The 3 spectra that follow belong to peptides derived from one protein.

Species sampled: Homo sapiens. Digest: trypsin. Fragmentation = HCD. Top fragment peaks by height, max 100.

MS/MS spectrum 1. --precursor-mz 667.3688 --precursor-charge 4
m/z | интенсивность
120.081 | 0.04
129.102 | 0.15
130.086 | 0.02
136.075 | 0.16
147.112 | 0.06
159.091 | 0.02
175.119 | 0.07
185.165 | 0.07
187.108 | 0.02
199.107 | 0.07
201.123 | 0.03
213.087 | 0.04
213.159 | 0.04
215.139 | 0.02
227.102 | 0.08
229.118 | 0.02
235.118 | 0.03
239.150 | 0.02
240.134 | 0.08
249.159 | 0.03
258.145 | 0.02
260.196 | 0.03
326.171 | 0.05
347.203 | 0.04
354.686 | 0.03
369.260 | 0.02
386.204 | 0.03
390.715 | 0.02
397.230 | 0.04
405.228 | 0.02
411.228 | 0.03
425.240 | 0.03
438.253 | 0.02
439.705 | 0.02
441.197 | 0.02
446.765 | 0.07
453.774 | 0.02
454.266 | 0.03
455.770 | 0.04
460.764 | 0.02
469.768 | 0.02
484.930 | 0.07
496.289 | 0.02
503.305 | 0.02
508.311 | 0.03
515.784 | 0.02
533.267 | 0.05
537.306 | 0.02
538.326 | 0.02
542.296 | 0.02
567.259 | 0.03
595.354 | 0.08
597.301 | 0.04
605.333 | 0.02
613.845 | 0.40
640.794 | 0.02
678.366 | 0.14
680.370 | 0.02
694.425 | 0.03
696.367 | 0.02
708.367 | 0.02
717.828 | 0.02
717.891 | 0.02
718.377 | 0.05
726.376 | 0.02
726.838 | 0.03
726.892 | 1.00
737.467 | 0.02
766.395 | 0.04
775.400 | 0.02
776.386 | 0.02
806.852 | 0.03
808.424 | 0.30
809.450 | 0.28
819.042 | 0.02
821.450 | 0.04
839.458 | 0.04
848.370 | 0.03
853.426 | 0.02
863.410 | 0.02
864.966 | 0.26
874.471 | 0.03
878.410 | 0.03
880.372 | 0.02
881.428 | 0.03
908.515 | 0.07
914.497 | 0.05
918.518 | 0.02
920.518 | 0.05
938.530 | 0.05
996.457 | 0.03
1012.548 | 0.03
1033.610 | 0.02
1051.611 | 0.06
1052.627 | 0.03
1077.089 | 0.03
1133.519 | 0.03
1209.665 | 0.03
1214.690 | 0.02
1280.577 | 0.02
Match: EKQKPDIVLYPEPVRVLEGETAR 99%
Annotation: y13++ at 726.89 | y11++ at 613.85 | y14++ at 808.42 | y15++ at 864.97 | Y immonium at 136.08 | y12++ at 678.37 | internal PE at 227.10 | b2-H2O at 240.13 | y13+++ at 484.93 | internal PE-CO at 199.11 | internal IV-CO at 185.17 | y1 at 175.12 | b9 at 1051.61 | b8-H2O at 920.52 | y16++ at 914.50 | b8 at 938.53 | y5 at 533.27 | internal PDI at 326.17 | b7-H2O at 821.45 | y3 at 347.20 | b7 at 839.46 | internal IV at 213.16 | internal PD at 213.09 | y9-H2O at 1012.55 | y19++ at 1077.09 | internal PVRVLE at 694.43 | y11-NH3 at 1209.67 | b7-H2O++ at 411.23 | internal DI-CO at 201.12 | b6-H2O++ at 354.69 | internal KPDI at 454.27 | internal PDIV at 425.24 | b3 at 386.20 | b6 at 726.38 | b8-H2O++ at 460.76 | y7 at 775.40 | internal RVL at 369.26 | b8++ at 469.77 | y11-NH3++ at 605.33 | b9-H2O at 1033.61 | internal DI at 229.12 | y13-H2O++ at 717.89 | b6-H2O at 708.37 | b4-H2O at 496.29 | y9++ at 515.78 | b2 at 258.15 | internal PDIVL at 538.33

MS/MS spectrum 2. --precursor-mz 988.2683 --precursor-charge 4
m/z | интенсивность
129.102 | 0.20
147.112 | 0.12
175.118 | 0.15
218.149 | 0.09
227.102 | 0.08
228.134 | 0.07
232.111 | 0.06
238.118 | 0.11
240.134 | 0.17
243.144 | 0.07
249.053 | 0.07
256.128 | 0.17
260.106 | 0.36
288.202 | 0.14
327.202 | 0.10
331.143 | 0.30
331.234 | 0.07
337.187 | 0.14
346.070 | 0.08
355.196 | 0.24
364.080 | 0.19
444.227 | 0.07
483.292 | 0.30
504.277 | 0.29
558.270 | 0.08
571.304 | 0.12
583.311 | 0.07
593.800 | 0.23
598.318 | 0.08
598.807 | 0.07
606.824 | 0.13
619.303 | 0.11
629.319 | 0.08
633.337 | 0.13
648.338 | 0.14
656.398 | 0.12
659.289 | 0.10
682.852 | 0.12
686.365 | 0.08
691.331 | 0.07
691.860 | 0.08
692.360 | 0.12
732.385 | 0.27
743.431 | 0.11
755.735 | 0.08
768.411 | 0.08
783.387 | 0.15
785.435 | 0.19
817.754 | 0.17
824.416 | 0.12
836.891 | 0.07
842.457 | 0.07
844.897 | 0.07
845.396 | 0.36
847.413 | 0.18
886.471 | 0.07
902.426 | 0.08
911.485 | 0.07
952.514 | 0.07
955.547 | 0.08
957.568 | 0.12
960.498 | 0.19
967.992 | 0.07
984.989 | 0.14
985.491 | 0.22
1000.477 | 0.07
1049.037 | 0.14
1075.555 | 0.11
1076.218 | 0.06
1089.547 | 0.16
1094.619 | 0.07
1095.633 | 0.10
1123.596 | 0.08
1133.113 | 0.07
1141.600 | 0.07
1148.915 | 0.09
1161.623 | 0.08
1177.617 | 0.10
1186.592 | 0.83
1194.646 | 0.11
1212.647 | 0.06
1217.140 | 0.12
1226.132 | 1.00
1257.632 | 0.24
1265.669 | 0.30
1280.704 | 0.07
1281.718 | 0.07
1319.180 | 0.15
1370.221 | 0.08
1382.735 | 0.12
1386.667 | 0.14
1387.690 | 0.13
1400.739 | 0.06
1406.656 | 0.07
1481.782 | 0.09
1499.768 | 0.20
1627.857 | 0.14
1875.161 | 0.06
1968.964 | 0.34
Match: VC[Carbamidomethyl]ALNKVGLGEATSVPGTVKPEDKLEAPELDLDSELR 99%
Annotation: y10 at 1186.59 | b2 at 260.11 | y17 at 1968.96 | b3 at 331.14 | internal PGTVK at 483.29 | y4 at 504.28 | y6 at 732.39 | y11 at 1257.63 | internal KPE at 355.20 | y10++ at 593.80 | y17++ iso1 at 985.49 | b7 at 785.44 | y8 at 960.50 | y7 at 847.41 | internal PGT at 256.13 | y9 at 1089.55 | y1 at 175.12 | y24++ at 1319.18 | y12 at 1386.67 | y2 at 288.20 | b13-H2O++ at 648.34 | y18++ at 1049.04 | y17++ at 984.99 | y14 at 1627.86 | internal KPE-H2O at 337.19 | b12++ at 606.82 | b24-H2O++ at 1217.14 | b14-H2O++ iso1 at 692.36 | b27++ at 1382.74 | b11++ at 571.30 | y5 at 619.30 | internal PGT-H2O at 238.12 | internal VGLG at 327.20 | y21++ at 1177.62 | b15-H2O at 1481.78 | internal PE at 227.10 | b14-H2O++ at 691.86 | b6 at 686.37 | b9 at 955.55 | y11++ at 629.32 | b7-NH3 at 768.41 | b11-H2O at 1123.60 | b5 at 558.27 | b8 at 842.46 | internal LN at 228.13 | b11 at 1141.60 | b4 at 444.23 | internal PEDKL at 583.31 | internal NK at 243.14 | b12 at 1212.65 | a2 at 232.11

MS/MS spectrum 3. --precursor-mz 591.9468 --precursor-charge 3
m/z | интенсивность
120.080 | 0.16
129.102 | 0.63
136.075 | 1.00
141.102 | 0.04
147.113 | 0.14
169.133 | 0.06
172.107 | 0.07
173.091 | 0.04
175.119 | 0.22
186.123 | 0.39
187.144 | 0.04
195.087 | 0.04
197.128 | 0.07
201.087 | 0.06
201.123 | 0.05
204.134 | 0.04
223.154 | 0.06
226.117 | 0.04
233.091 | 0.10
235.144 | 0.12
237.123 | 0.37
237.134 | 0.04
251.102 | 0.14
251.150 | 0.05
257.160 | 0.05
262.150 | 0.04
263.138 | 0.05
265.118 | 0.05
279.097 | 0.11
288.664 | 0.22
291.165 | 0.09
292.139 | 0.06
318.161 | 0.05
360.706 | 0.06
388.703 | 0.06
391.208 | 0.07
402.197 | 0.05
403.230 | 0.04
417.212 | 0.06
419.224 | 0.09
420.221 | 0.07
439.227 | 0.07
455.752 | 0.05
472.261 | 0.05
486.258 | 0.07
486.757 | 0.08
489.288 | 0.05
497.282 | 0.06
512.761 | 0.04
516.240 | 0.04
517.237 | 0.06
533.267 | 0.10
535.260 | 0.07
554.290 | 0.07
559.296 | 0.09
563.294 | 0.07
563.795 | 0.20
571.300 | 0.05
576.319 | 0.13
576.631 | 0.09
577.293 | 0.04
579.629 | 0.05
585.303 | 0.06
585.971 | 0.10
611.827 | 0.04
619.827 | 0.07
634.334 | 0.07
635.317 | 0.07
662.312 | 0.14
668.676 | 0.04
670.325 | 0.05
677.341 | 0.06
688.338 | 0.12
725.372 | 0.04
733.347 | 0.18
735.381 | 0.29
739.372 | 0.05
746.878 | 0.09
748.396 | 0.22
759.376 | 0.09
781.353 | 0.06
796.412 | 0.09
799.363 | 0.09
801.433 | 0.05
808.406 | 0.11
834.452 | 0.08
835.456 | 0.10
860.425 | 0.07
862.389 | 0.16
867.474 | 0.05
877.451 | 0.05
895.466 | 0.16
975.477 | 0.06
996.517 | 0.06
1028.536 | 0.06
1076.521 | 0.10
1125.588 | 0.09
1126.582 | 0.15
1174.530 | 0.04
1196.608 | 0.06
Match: YDAGKYTIEAENQSGK 99%
Annotation: Y immonium at 136.08 | y1-H2O at 129.10 | y2-H2O at 186.12 | y7 at 733.35 | y8 at 862.39 | y1 at 147.11 | y6 at 662.31 | a2 at 251.10 | b2 at 279.10 | y5 at 533.27 | y10 at 1076.52 | y3 at 291.17 | b7 at 799.36 | y4 at 419.22 | internal AGKY at 420.22 | b5-H2O at 517.24 | b7-H2O at 781.35 | y9 at 975.48 | y4-NH3 at 402.20 | internal AGK at 257.16 | y14-H2O++ at 739.37 | y2 at 204.13 | y5-NH3 at 516.24

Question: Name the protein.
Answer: Titin (TTN, Q8WZ42).